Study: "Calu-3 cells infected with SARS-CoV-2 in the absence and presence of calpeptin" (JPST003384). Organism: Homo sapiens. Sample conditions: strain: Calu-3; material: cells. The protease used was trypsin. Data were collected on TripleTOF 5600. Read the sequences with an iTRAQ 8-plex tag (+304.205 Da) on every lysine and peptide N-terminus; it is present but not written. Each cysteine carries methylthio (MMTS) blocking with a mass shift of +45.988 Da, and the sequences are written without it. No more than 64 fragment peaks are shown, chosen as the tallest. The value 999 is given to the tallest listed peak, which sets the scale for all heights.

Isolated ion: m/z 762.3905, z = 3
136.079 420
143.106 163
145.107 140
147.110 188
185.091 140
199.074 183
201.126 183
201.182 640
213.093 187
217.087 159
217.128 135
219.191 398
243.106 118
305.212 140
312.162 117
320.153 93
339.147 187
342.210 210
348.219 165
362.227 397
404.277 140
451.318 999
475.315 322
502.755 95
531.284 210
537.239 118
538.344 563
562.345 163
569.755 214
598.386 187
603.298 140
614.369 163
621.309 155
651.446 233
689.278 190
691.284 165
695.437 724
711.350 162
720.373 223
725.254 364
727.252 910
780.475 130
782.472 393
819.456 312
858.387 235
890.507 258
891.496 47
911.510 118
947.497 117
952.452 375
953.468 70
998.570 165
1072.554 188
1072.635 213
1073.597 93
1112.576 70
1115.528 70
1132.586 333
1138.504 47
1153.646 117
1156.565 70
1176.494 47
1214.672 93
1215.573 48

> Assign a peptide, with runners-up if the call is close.
GISCM(+15.99)NTTLSESPFK [almost certain, 99%]

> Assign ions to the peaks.
305.212,intact tag
348.219,y3++
362.227,b1
451.318,y1
475.315,b2
562.345,b3
598.386,y2
695.437,y3
711.350,b4
782.472,y4
858.387,b5
911.510,y5
953.468,y14-H2O++
Probably co-isolated: NDSVVAGGGAIEMELSK (3+), giving y2 538.344, b3 621.309, y4 780.475, b10 1132.586, y7 1153.646